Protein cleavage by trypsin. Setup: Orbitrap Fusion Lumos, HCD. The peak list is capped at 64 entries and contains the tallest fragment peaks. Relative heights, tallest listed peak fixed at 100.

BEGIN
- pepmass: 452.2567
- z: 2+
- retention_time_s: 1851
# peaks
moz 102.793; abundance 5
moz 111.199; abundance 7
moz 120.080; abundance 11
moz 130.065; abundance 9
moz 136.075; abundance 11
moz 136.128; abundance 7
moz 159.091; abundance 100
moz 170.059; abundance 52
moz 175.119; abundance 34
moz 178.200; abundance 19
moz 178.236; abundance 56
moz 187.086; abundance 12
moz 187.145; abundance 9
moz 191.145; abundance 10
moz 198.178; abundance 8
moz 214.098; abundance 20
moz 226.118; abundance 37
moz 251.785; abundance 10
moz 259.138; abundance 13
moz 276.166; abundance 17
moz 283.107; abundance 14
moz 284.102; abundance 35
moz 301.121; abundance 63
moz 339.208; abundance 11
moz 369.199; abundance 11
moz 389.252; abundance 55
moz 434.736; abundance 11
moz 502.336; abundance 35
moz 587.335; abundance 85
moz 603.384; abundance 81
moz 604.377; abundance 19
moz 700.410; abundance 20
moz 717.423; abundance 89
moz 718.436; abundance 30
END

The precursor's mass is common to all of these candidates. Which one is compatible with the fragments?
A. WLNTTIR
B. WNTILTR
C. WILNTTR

Answer B: WNTILTR. b and y ion matches: 3 for A, 6 for B and 3 for C.

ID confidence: 99%
Peak annotations:
159.091	W immonium
175.119	y1
259.138	y2-17
276.166	y2
284.102	b2-17
389.252	y3
502.336	y4
603.384	y5
717.423	y6